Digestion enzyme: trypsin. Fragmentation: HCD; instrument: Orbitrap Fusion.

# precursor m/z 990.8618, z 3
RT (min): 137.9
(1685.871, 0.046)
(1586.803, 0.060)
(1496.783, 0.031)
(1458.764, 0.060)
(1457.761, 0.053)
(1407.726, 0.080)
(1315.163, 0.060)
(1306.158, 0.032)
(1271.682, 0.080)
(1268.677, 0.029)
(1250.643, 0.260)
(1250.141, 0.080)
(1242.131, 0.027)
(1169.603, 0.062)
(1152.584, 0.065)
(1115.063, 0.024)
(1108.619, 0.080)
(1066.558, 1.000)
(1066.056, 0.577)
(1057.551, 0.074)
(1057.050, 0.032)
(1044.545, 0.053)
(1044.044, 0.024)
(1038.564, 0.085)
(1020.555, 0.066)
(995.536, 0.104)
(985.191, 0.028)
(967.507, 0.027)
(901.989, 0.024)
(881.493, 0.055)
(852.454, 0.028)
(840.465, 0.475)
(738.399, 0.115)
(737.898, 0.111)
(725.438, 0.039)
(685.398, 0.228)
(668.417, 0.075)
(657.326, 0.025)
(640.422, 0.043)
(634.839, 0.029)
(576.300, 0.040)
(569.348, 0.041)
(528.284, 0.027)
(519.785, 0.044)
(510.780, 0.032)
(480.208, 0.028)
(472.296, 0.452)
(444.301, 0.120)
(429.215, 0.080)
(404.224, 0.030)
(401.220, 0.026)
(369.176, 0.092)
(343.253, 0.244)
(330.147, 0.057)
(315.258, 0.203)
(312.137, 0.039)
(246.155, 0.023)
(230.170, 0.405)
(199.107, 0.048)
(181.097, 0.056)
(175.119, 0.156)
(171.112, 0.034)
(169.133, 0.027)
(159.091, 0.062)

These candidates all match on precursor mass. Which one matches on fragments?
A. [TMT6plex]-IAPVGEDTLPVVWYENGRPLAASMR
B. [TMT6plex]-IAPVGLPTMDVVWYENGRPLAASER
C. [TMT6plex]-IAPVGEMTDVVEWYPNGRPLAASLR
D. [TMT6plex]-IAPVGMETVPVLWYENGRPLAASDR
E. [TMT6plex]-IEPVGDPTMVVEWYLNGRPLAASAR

Chosen: E ([TMT6plex]-IEPVGDPTMVVEWYLNGRPLAASAR).

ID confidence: 99%
Fragment ions: 1066.558 -> y19++ isotope, 1066.056 -> y19++, 840.465 -> b6+, 472.296 -> b2+, 230.170 -> tag ion, 343.253 -> b1+, 685.398 -> y7+, 315.258 -> a1+, 175.119 -> y1+, 444.301 -> a2+, 738.399 -> y13++ isotope, 737.898 -> y13++, 995.536 -> y10-NH3+, 369.176 -> internal-PVGD, 1038.564 -> b8+, 429.215 -> internal-PTMV, 1108.619 -> y11-NH3+, 1250.141 -> y23++, 1271.682 -> y12-NH3+, 668.417 -> b4+, 1057.551 -> y19-NH3++, 1020.555 -> b8-H2O+, 159.091 -> Imm-W, 1169.603 -> b9+, 1586.803 -> y14-NH3+, 1458.764 -> y13-NH3+ isotope, 330.147 -> internal-PTM, 181.097 -> internal-PT-H2O, 881.493 -> y9-NH3+, 1457.761 -> y13-NH3+, 199.107 -> internal-PT, 1685.871 -> y15-NH3+, 640.422 -> a4+, 569.348 -> b3+, 312.137 -> internal-PTM-H2O, 725.438 -> b5+, 171.112 -> internal-PT-CO, 1057.050 -> y19-H2O++, 1306.158 -> y24-NH3++, 1496.783 -> b12+, 404.224 -> y4+, 1268.677 -> b10+, 985.191 -> parent-NH3+++, 528.284 -> internal-PTMVV, 657.326 -> internal-PTMVVE, 1115.063 -> y20-NH3++, 246.155 -> y2+